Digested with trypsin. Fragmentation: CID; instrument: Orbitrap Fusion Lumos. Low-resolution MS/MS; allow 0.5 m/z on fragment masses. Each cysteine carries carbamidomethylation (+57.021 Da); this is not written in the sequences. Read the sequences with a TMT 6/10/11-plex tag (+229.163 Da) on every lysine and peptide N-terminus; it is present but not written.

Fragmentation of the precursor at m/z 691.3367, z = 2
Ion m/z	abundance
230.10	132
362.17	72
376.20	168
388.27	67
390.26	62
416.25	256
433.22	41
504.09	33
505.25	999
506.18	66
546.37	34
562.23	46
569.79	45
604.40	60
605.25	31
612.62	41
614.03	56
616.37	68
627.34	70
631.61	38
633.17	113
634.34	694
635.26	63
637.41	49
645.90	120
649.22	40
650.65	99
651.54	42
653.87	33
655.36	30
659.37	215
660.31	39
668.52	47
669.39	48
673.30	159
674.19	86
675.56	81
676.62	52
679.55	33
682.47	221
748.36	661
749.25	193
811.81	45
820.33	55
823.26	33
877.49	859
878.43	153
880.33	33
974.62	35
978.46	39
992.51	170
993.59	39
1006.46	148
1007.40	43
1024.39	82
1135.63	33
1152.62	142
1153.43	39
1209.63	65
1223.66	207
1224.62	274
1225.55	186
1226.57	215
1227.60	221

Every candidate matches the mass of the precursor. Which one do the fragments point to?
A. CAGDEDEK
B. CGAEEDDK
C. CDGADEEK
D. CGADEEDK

Select C (CDGADEEK). Per candidate, the matched b and y ions number 8 for A, 4 for B, 11 for C and 6 for D.

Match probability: 0.99
Explained peaks:
505.25,b2 or y2
877.49,y6
634.34,y3
748.36,b5
682.47,parent-H2O(2+)
749.25,b5+i
992.51,y7
376.20,y1
878.43,y6+i
1006.46,b7
633.17,b4
362.17,a1
616.37,y3-H2O
635.26,y3+i
390.26,b1
562.23,b3
1007.40,b7+i
978.46,a7
993.59,y7+i